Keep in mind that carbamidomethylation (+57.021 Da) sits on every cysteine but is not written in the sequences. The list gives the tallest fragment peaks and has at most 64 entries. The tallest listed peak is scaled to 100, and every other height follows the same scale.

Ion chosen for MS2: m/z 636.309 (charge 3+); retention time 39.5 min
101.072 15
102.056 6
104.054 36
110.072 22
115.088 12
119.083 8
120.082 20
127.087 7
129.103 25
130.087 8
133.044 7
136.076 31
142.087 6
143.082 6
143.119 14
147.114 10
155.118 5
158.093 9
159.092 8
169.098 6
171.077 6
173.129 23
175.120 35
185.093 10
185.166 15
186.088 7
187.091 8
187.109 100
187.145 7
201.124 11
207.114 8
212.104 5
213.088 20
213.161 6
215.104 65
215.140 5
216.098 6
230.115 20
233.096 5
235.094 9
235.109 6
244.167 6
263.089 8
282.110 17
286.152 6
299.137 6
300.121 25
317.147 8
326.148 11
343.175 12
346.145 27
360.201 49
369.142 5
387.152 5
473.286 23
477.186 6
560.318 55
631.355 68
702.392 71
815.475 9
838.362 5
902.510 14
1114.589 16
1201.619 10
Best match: DVMMTQSPDSLAASLGQR
Confidence: high
Lower-ranked matches: none in contention
Modifications: none
Molecular formula: C77H131N23O29S2
Bonds covered: 13 of 17
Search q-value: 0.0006
Measured neutral mass: 1905.905 Da
Cleavage: one end was not made by the enzyme
Order not fixed by the main ion series: D1-V2, T5-Q6, P8-D9, G16-Q17
Peaks accounted for:
101.072 15 imm Q
102.056 6 unassigned
104.054 36 imm M
110.072 22 unassigned
115.088 12 AA-CO internal
119.083 8 unassigned
120.082 20 unassigned
127.087 7 unassigned
129.103 25 unassigned
130.087 8 unassigned
133.044 7 unassigned
136.076 31 unassigned
142.087 6 unassigned
143.082 6 AA internal
143.119 14 unassigned
147.114 10 unassigned
155.118 5 unassigned
158.093 9 y1-NH3
159.092 8 unassigned
169.098 6 unassigned
171.077 6 unassigned
173.129 23 SL-CO internal
175.120 35 y1
185.093 10 SP internal
185.166 15 unassigned
186.088 7 GQ internal
187.091 8 unassigned
187.109 100 a2
187.145 7 unassigned
201.124 11 SL internal
207.114 8 unassigned
212.104 5 TQ-H2O internal
213.088 20 PD internal
213.161 6 unassigned
215.104 65 b2
215.140 5 unassigned
216.098 6 QS internal
230.115 20 TQ internal
233.096 5 MT internal
235.094 9 MM-CO internal
235.109 6 unassigned
244.167 6 unassigned
263.089 8 MM internal
282.110 17 SPD-H2O internal
286.152 6 y2-NH3
299.137 6 TQS-H2O internal
300.121 25 SPD internal
317.147 8 TQS internal
326.148 11 unassigned
343.175 12 y3-NH3
346.145 27 b3
360.201 49 y3
369.142 5 unassigned
387.152 5 SPDS internal
473.286 23 y4
477.186 6 b4
560.318 55 y5
631.355 68 y6
702.392 71 y7
815.475 9 y8
838.362 5 unassigned
902.510 14 y9
1114.589 16 y11
1201.619 10 y12

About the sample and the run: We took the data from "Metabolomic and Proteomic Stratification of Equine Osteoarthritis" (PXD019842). Material from Equus caballus was analysed. The sample: material: synovial fluid; extract: native (no depletion). The digestion used trypsin. Data acquired on Q Exactive.